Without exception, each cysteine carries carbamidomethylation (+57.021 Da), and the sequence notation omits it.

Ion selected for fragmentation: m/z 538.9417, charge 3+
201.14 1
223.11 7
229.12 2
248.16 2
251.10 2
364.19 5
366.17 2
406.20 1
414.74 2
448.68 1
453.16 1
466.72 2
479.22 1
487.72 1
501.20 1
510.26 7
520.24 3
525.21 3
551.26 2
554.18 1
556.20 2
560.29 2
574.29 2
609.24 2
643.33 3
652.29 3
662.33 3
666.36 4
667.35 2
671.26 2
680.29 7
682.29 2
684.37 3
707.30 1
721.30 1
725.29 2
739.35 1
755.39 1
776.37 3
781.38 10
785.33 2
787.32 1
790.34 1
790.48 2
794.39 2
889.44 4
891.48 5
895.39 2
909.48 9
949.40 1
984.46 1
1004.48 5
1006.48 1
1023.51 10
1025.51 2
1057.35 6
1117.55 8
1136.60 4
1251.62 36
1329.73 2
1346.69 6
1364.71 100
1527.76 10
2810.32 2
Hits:
1. SYLDINKDGVFDTK	99%
Modifications: none; Formula: C72H111N17O25; Monoisotopic mass: 1613.7937 Da; Intensity explained: 66%; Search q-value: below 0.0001; Precursor neutral mass: 1613.803 Da
Marked peaks:
* 1364.71 = y12
* 1251.62 = y11
* 781.38 = y7
* 1527.76 = y13
* 1023.51 = y9
* 909.48 = y8
* 510.26 = y4
* 1346.69 = y12-H2O
* 364.19 = b3
* 1136.60 = y10
* 666.36 = y6
* 248.16 = y2
* 560.29 = y10-NH3++
* 574.29 = b5-H2O
* 229.12 = LD internal
* 251.10 = b2
* 466.72 = b8-NH3++
* 1006.48 = b9
* 755.39 = y13-H2O++
* 479.22 = b4

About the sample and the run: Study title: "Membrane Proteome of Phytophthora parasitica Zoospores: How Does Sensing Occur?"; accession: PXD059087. The biological source of the sample is Phytophthora nicotianae. Sample conditions: material: zoospore flagella membrane fraction; time: zoospore stage; medium: V8 liquid medium, then 2% water agar for 7 days, zoospores released in water; extract: membrane-enriched (Mem-PER), SDS-PAGE gel band in-gel tryptic digest. Proteins were digested with trypsin. Instrument of acquisition: timsTOF Pro.